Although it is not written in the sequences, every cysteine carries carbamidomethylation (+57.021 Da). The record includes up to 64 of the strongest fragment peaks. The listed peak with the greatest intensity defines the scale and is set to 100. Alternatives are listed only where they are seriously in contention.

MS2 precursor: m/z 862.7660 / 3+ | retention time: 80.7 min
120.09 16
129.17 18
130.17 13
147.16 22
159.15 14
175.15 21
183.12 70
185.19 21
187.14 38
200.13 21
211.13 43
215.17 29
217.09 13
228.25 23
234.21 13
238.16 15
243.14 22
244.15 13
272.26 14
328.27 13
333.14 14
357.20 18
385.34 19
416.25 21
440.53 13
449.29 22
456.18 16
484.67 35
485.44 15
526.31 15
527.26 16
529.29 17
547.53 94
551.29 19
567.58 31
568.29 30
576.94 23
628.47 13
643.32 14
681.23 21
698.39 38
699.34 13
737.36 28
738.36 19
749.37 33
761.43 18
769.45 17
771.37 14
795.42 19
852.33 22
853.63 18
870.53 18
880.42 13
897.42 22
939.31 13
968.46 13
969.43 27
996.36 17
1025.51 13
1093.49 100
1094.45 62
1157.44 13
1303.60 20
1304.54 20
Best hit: IEQNNVAQATTIPIPGSN(+0.98)GEFAWK
Confidence in the match: 0.95
PTMs: deamidation on N18 | Elemental formula: C115H176N30O38 | Calculated mass: 2585.2762 Da | Share of listed intensity explained: 45% | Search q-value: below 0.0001
Explained peaks:
147.16	y1
333.14	y2
551.29	y4
737.36	y6
852.33	y7
939.31	y8
996.36	y9
1093.49	y10
547.53	y10²⁺
1303.60	y12
243.14	b2
698.39	b6
769.45	b7
897.42	b8
968.46	b9
484.67	b9²⁺
643.32	y12-H2O²⁺
880.42	b8-NH3
215.17	a2
120.09	imm. F
159.15	imm. W
699.34	b6 13C
1094.45	y10 13C
1304.54	y12 13C

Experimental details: Source organism: Salmonella phage SPN3US. Experimental condition: material: cells; medium: M9CA medium with glucose. Proteolysis: trypsin. Instrument for these spectra: Orbitrap Fusion Lumos. Fragment masses are of low resolution, good to about 0.5 m/z.